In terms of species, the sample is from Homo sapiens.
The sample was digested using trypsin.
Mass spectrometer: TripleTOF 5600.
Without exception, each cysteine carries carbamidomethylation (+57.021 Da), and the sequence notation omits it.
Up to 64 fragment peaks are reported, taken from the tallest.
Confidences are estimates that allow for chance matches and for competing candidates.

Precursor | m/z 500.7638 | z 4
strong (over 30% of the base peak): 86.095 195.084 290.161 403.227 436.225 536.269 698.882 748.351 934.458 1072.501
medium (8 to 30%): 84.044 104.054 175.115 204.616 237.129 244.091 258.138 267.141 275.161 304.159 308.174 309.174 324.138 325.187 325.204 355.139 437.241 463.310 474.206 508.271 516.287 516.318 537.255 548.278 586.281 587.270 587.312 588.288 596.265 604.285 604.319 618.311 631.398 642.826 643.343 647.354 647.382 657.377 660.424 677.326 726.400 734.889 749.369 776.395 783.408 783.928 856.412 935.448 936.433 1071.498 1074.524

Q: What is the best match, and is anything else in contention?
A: HGLQPALLVHWAECLQK
Match probability: 0.99
Alternative assignments: none found

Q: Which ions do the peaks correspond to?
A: 436.225 -> b4 | 748.351 -> y6 | 934.458 -> y7 | 698.882 -> y11++ | 86.095 -> L/I immonium | 195.084 -> b2 | 290.161 -> b3-H2O | 308.174 -> b3 | 84.044 -> E-H2O immonium | 604.319 -> b6 | 258.138 -> b5-H2O++ | 677.326 -> y5 | 548.278 -> y4 | 1071.498 -> y8 | 267.141 -> b5++

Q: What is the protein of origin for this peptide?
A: E3 SUMO-protein ligase RanBP2 (RANBP2, P49792), residues 568 to 584.

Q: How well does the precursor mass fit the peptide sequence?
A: Referenced to the computed m/z of 500.7688, the error is -10.0 ppm.